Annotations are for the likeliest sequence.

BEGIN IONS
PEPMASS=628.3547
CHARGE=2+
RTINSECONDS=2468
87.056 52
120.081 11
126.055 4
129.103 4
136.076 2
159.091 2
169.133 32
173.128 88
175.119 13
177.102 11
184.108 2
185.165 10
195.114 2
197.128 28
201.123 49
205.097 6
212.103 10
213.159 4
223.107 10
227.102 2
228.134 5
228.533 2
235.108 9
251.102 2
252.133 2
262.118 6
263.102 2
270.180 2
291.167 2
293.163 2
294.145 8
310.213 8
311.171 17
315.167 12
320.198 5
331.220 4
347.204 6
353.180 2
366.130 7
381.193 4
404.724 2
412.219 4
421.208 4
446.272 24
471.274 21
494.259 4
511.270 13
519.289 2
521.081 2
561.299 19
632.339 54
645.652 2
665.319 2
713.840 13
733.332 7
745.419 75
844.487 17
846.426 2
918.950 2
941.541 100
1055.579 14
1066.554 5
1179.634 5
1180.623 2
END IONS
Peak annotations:
y1+ +R	175.119
y3+ +TA	347.204
y4+ +V	446.272
y5+ +D	561.299
y6+ +A	632.339
y7+ +I	745.419
y8+ +V	844.487
y9+ +P	941.541
y9++	471.274
y10+ +N	1055.579
b2+ +SL	201.123
b3+ +N	315.167
b4+ +P	412.219
y10-H2O++	519.289
b5-NH3+	494.259
a2+	173.128
int PV-CO	169.133
int NP-CO	184.108
int VI-CO	185.165
int PV	197.128
int NP	212.103
int VI	213.159
int LN	228.134
int PVI	310.213
int NPV	311.171
N immonium	87.056
Plausible peptides:
  SLNPVIADVTAR	confident, 99%
Theoretical neutral mass: 1254.6932 Da
Precursor mass error: +1.3 ppm
Bond coverage: 9 of 11
From protein: Phosphogluconate dehydratase (edd, A0A0H3CB86)
Position in protein: 2-13
Residues the ladder does not order: S1-L2, T10-A11

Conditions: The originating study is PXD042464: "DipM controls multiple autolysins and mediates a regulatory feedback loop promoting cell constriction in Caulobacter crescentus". The origin of the sample is Caulobacter vibrioides. Conditions of this sample: strain: NA1000 derivative; material: cells; extract: anti-FLAG co-immunoprecipitation after formaldehyde crosslinking. Protease: trypsin. Data were collected with HCD fragmentation on Q Exactive Plus.